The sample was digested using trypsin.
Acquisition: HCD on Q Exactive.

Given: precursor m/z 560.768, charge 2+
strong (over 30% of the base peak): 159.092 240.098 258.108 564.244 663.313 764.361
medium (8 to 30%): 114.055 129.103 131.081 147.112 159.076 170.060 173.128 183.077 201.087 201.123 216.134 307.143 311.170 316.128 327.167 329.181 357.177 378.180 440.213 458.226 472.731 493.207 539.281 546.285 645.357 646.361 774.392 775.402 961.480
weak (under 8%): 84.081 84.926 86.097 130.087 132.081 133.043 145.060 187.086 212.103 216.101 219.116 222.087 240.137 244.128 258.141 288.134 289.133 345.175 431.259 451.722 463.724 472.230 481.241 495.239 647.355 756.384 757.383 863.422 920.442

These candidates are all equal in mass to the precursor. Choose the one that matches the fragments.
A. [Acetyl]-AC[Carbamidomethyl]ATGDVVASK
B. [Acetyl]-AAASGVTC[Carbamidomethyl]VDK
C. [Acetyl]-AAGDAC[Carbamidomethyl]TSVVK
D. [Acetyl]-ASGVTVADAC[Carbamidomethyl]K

(D)
Matched ions (b and y): 2 for A, 2 for B, 3 for C and 14 for D.

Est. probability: 99%
Peak labels: y1 147.112 | y2 307.143 | y3 378.180 | y4 493.207 | y5 564.244 | y6 663.313 | y7 764.361 | y8 863.422 | y9 920.442 | b1 114.055 | b2 201.087 | b3 258.108 | b4 357.177 | b5 458.226 | y1-H2O 129.103 | y1-NH3 130.087 | y2-H2O 289.133 | y9-H2O^2+ 451.722 | y10-H2O^2+ 495.239 | b2-H2O 183.077 | b3-H2O 240.098 | b5-H2O 440.213 | b6-H2O 539.281 | a4 329.181 | int. SG 145.060 | int. VT-CO 173.128 | int. VT 201.123 | int. SGV 244.128 | int. SGVT 345.175 | imm. K-NH3 84.081 | imm. C(cam) 133.043